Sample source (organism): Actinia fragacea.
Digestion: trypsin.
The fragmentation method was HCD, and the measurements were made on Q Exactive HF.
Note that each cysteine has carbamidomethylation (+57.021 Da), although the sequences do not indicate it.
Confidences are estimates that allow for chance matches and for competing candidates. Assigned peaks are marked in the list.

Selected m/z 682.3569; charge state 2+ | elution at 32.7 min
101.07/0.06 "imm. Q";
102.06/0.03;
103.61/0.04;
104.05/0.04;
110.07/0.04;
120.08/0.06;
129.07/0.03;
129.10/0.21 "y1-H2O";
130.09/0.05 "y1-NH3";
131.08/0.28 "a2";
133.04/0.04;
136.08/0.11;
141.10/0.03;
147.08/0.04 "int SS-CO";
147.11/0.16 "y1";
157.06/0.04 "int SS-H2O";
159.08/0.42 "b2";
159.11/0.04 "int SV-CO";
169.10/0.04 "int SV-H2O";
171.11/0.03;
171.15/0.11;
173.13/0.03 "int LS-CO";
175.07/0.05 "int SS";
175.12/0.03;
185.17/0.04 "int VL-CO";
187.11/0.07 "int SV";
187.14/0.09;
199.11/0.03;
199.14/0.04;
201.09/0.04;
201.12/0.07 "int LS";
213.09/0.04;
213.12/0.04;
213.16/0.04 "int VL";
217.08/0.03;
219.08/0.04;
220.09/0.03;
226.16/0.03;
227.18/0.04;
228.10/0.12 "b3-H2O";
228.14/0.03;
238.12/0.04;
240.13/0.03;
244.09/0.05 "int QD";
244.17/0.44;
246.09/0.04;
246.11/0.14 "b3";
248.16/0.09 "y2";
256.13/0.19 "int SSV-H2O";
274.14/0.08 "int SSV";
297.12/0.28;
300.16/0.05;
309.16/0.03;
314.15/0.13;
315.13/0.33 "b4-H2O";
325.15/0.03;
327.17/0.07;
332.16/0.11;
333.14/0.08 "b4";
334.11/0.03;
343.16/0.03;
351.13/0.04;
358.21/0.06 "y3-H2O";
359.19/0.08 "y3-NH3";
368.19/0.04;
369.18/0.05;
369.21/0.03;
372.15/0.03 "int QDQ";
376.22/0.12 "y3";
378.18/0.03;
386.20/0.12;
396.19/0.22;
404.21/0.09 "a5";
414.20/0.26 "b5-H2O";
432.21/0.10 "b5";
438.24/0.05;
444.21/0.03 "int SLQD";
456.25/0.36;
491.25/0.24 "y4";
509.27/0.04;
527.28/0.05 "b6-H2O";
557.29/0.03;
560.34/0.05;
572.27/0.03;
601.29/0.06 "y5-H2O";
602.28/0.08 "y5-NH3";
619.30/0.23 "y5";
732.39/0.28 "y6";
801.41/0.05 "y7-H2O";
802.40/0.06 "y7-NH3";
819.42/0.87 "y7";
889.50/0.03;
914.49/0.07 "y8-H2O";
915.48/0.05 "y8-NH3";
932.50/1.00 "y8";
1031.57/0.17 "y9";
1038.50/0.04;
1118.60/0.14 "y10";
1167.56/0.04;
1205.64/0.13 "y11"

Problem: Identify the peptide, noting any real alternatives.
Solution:
1. SASSVLSLQDQTK (prob. 0.99)

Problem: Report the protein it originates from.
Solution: Dolichyl-diphosphooligosaccharide--protein glycosyltransferase subunit 2 (LOC116290094, A0A6P8HJS3, Actinia tenebrosa), residues 22 to 34.

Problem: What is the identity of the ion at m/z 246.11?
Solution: What appears at m/z 246.11 is b3, namely the first 3 residues (SAS), charge 1+.

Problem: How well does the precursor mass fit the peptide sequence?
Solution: The m/z should be 682.3568 in theory, so the error is +0.1 ppm.